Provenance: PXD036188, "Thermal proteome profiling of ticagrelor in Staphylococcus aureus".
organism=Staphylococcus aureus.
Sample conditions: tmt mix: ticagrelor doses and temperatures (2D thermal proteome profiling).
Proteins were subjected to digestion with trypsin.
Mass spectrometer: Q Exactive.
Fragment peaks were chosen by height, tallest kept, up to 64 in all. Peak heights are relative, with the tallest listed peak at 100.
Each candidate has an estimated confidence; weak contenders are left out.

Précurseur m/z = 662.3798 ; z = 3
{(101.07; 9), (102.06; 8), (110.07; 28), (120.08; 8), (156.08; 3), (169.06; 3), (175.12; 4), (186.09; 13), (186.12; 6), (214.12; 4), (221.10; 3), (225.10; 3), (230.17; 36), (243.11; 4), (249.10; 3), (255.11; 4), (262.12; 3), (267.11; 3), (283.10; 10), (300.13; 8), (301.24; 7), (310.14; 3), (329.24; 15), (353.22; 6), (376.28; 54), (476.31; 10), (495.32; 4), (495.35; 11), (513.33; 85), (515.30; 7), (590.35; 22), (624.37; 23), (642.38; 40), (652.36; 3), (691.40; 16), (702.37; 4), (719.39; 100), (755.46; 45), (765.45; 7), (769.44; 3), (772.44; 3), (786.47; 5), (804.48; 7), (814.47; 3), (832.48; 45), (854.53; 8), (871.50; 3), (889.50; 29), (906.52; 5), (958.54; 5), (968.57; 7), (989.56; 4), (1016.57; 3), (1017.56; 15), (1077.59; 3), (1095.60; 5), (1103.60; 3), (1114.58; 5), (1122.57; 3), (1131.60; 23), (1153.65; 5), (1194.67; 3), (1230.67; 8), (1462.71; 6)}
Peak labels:
- 376.28: y1
- 513.33: y2
- 642.38: y3
- 755.46: y4
- 854.53: y5
- 968.57: y6
- 1153.65: y8
- 329.24: b1
- 476.31: b2
- 590.35: b3
- 719.39: b4
- 832.48: b5
- 889.50: b6
- 1017.56: b7
- 1131.60: b8
- 1230.67: b9
- 495.32: y2-H2O
- 624.37: y3-H2O
- 702.37: b4-NH3
- 814.47: b5-H2O
- 1114.58: b8-NH3
- 301.24: a1
- 691.40: a4
- 804.48: a5
- 989.56: a7
- 1103.60: a8
- 186.09: internal GQ
- 186.12: internal NV-CO
- 214.12: internal NV
- 243.11: internal QN
- 249.10: internal EH-H2O
- 262.12: internal FN
- 267.11: internal EH
- 300.13: internal GQN
- 101.07: imm(Q)
- 102.06: imm(E)
- 110.07: imm(H)
- 120.08: imm(F)
- 230.17: tag ion
Potential peptides:
1. [+229.1629]-VFNEIGQNVLEHK[+229.1629] | very high
Modified residues: a TMT 6/10/11-plex tag on the N-terminus and a TMT 6/10/11-plex tag on K13 | Intensity explained: 86% | Bonds covered: 12 of 12 | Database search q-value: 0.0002 | Order not fixed by the main ion series: none